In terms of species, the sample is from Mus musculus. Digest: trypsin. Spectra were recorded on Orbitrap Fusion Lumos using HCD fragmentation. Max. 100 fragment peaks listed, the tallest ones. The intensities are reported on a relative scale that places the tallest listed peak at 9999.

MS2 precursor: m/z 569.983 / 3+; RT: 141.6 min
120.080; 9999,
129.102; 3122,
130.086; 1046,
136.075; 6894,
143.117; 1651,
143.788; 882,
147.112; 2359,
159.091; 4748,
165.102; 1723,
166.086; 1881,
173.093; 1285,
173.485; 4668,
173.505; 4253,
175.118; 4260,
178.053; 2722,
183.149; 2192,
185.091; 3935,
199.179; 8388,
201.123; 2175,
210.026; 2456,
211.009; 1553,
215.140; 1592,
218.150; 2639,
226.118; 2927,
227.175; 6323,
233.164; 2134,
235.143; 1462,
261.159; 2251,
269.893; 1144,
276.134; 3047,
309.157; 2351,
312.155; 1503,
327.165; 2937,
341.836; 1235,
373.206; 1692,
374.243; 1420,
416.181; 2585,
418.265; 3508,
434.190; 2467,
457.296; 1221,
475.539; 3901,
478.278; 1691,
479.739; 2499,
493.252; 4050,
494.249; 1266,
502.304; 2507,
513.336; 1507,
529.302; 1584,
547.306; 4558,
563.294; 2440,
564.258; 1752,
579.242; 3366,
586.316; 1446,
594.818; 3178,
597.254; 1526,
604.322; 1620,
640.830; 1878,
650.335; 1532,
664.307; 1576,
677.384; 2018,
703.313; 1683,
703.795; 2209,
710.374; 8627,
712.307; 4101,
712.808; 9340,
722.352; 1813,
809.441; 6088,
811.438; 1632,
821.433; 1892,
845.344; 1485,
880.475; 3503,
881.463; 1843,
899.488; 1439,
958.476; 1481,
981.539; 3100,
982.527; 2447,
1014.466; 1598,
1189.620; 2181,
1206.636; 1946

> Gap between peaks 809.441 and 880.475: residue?
The gap comes to 71.034. The residue that fits is alanine (A), residue mass 71.037.

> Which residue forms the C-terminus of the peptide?
That is lysine (K).

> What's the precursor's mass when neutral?
Multiplying (m/z − 1.00728) by 3 gives a neutral mass of 1706.927 Da.

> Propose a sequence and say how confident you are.
ILFQPQTAVYESLAK - very strong

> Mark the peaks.
| m/z | ion |
|---|---|
| 120.080 | imm(F) |
| 710.374 | y6 |
| 199.179 | a2 |
| 136.075 | imm(Y) |
| 227.175 | b2 |
| 809.441 | y7 |
| 547.306 | y5 |
| 418.265 | y4 |
| 880.475 | y8 |
| 594.818 | y11-H2O^2 |
| 129.102 | y1-H2O |
| 327.165 | internal PQT |
| 218.150 | y2 |
| 502.304 | b4 |
| 147.112 | y1 |
| 309.157 | internal PQT-H2O |
| 1189.620 | y11-NH3 |
| 201.123 | y2-NH3 |
| 1206.636 | y11 |
| 811.438 | b7-NH3 |
| 529.302 | y5-H2O |
| 899.488 | b8 |
| 374.243 | b3 |
| 130.086 | y1-NH3 |

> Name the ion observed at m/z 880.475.
m/z 880.475: y8, the last 8 residues (AVYESLAK), charge 1+.

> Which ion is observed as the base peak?
mz=120.080; ion=imm(F); description=the immonium ion of phenylalanine